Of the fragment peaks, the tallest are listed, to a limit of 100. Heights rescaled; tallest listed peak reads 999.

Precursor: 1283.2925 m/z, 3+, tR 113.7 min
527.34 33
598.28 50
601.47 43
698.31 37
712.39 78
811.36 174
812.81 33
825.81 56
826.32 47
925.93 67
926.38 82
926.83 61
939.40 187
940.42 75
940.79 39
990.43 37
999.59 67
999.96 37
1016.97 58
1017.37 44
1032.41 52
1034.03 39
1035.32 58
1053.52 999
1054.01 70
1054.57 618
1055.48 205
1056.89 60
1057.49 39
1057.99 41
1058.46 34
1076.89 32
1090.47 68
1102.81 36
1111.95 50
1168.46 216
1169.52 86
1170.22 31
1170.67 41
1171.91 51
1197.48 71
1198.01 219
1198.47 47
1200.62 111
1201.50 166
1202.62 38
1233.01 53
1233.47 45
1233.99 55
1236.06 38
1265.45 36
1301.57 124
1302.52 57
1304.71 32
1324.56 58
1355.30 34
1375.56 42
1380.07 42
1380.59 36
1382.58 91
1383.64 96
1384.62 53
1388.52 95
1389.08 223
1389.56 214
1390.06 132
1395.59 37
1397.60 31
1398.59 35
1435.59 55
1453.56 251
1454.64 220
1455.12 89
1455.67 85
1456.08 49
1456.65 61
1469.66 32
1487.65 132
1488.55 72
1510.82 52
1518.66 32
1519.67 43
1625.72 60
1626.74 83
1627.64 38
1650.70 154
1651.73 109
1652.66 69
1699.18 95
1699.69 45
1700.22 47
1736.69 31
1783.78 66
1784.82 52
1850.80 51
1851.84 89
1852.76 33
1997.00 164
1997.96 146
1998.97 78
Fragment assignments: 598.28 (y2), 698.31 (b3), 712.39 (y3), 811.36 (b4), 926.38 (y13²⁺), 939.40 (y5-NH3), 990.43 (b18-H2O²⁺), 999.59 (b18²⁺), 1032.41 (y16²⁺), 1053.52 (y6), 1198.01 (y20²⁺), 1200.62 (y7), 1233.01 (y21²⁺), 1301.57 (y8), 1302.52 (y8 iso1), 1324.56 (b24²⁺), 1383.64 (b10), 1384.62 (b10 iso1), 1397.60 (y24²⁺), 1455.12 (y26²⁺), 1469.66 (y10-H2O), 1487.65 (y10), 1488.55 (y10 iso1), 1625.72 (b29²⁺), 1626.74 (b13), 1627.64 (b13 iso1), 1650.70 (y11), 1651.73 (y11 iso1), 1699.18 (b30²⁺), 1850.80 (y13)
Top candidate: (tmtpro)-DFMIQ(deam)GGDITAGDGTGGVSIYGETFPDENFK(tmtpro)
Confidence: tentative
Alternatives: (tmtpro)-DFMIQGGDITAGDGTGGVSIYGETFPDENFK(tmtpro) via the M+1 peak [doubtful]
A deamidated peptide is hard to tell from a heavier isotope of the unmodified one.

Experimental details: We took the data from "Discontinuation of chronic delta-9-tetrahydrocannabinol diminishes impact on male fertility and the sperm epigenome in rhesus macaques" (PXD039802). Sample: Macaca mulatta. The sample: run type: fraction series; material: seminal fluid; mixed conditions: pre-THC, moderate THC, heavy THC and post-discontinuation samples plus pooled reference. Cleavage enzyme: trypsin. Instrument of acquisition: Orbitrap Fusion. Fragment tolerance: 0.5 m/z.